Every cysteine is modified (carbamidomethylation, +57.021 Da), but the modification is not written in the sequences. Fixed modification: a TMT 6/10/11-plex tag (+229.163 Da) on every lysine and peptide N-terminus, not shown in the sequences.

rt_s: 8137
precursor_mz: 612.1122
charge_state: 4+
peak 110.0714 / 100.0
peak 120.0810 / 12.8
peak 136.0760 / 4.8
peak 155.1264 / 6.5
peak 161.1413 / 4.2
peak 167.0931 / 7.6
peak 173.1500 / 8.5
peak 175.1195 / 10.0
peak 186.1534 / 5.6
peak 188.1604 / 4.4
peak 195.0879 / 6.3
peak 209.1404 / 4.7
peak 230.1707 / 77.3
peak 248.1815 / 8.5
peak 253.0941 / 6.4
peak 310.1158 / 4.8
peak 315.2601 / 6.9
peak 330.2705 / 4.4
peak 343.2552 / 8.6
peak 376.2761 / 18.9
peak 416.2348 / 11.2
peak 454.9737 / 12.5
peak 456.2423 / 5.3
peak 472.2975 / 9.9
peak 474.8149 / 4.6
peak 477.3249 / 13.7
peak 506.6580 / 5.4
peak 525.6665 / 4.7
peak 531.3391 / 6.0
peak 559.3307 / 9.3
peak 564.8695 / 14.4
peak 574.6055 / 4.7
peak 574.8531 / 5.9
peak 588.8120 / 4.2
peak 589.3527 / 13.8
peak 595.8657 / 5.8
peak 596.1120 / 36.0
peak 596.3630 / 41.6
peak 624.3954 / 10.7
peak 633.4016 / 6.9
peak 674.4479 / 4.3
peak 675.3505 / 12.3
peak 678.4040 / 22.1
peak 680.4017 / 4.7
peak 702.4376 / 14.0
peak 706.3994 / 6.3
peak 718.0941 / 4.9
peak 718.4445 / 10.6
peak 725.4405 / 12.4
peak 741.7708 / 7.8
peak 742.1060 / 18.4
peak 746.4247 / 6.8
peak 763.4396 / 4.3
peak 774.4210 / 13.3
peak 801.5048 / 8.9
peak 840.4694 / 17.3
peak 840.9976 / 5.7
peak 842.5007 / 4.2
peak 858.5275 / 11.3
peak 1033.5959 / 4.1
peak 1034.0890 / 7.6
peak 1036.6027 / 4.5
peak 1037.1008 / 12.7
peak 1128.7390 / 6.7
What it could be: {"AN(deam)GTTVHVGIHPSKVVITR": "65%"}
Fragment annotation: 110.07 = H immonium; 175.12 = y1; 230.17 = intact tag; 416.23 = b2; 456.24 = b7(2+); 564.87 = y8(2+); 624.40 = y9-H2O(2+); 633.40 = y9(2+); 675.35 = b5; 718.44 = y11(2+); 746.42 = a6; 774.42 = b6; 1128.74 = y8

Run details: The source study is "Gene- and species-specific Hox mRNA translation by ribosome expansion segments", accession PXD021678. The sample analysed here came from Mus musculus. The study asks how a stem-loop in the 5' UTR of mouse Hoxa9 mRNA recruits ribosomes through rRNA expansion segment ES9S. RNA-protein complexes were pulled down with 4xS1m-aptamer fusion RNAs (Hoxa9 elements P3 and P4 in C3H/10T1/2 cell lysate; Hoxa9 IRES180 and an unrelated viral IRES in E11.5 embryo lysate) against an aptamer-only control, and quantified by TMT 6plex. The peptides result from digestion with trypsin. These are HCD spectra acquired on LTQ Orbitrap Elite.